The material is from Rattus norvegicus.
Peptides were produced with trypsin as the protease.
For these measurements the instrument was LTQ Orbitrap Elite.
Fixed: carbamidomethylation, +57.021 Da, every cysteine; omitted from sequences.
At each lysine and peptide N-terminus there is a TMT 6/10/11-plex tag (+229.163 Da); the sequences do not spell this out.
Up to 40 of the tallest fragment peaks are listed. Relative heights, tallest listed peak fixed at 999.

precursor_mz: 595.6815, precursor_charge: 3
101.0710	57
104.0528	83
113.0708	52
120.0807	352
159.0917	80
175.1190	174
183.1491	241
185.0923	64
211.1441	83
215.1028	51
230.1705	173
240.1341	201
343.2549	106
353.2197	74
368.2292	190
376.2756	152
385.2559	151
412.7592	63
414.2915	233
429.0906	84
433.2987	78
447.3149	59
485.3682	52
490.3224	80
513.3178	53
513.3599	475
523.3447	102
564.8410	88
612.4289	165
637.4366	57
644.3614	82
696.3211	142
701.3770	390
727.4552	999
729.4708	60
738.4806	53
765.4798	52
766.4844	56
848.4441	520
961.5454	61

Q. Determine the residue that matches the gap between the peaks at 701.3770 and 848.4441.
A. Gap: 147.0671 | Match: phenylalanine (F) | Residue mass: 147.0684

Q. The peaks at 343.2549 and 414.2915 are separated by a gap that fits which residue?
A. Spacing 71.0366 -> alanine (A), residue mass 71.0371.

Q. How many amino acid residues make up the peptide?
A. 14 residues long.

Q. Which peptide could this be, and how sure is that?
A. LAVVDPLFGMQPIR - very high, 99%

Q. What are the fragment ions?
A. 101.07 (imm Q) | 104.05 (imm M) | 120.08 (imm F) | 175.12 (y(1)) | 183.15 (int. PL-28) | 211.14 (int. PL) | 215.10 (int. VD) | 230.17 (cleaved tag) | 343.25 (b(1)) | 368.23 (y(3)-17) | 385.26 (y(3)) | 414.29 (b(2)) | 485.37 (a(3)) | 513.32 (y(4)) | 513.36 (b(3)) | 612.43 (b(4)) | 644.36 (y(5)) | 701.38 (y(6)) | 727.46 (b(5)) | 848.44 (y(7))

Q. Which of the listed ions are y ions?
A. y1, y3, y4, y5, y6 and y7.

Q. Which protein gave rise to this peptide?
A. Asparagine synthetase [glutamine-hydrolyzing] (Asns, P49088), residues 50 to 63.